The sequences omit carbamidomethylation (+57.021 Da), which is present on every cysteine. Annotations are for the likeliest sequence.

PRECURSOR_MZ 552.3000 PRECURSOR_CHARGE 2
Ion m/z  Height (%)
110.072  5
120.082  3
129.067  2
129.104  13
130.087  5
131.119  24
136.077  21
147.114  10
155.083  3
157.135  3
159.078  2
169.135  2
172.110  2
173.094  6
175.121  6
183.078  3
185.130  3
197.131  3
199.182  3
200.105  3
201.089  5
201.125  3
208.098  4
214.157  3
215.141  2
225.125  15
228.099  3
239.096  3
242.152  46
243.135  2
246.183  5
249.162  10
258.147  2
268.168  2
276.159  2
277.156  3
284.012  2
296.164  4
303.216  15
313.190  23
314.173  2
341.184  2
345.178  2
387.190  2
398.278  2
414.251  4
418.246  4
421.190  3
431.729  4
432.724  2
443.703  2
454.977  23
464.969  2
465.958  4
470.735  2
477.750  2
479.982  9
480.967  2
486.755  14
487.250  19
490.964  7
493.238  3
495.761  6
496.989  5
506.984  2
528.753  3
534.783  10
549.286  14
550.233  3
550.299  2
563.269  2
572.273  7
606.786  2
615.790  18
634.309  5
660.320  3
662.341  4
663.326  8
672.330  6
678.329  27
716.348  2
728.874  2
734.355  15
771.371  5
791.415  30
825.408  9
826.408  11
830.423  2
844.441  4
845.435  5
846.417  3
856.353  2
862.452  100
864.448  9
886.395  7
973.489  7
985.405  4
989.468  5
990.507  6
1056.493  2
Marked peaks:
y_1-H2O: 129.104
y_1-NH3: 130.087
y_1: 147.114
int AL-CO: 157.135
int QA-CO: 172.110
int AL: 185.130
int QA: 200.105
a_2: 214.157
int LE-CO: 215.141
b_2-NH3: 225.125
b_2: 242.152
int LE: 243.135
b_3-NH3: 296.164
y_2: 303.216
b_3: 313.190
int ALE: 314.173
y_3: 418.246
y_7^2: 431.729
b_8-NH3^2: 470.735
y_8-H2O^2: 486.755
y_8-NH3^2: 487.250
y_8^2: 495.761
y_4: 549.286
y_5-H2O: 660.320
y_5: 678.329
y_6: 791.415
y_7-H2O: 844.441
y_7: 862.452
y_8-NH3: 973.489
y_8: 990.507
Candidate sequences:
1. LQALEMDRK: confident
PTMs: none
Monoisotopic mass: 1102.5805 Da
Precursor error: +4.5 ppm
Bond coverage: 8 of 8
Source protein: Spliceosome associated factor 3, U4/U6 recycling protein (SART3, Q15020)
Precursor neutral mass: 1102.585 Da

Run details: Sample origin: Homo sapiens. MS/MS fragmentation: HCD.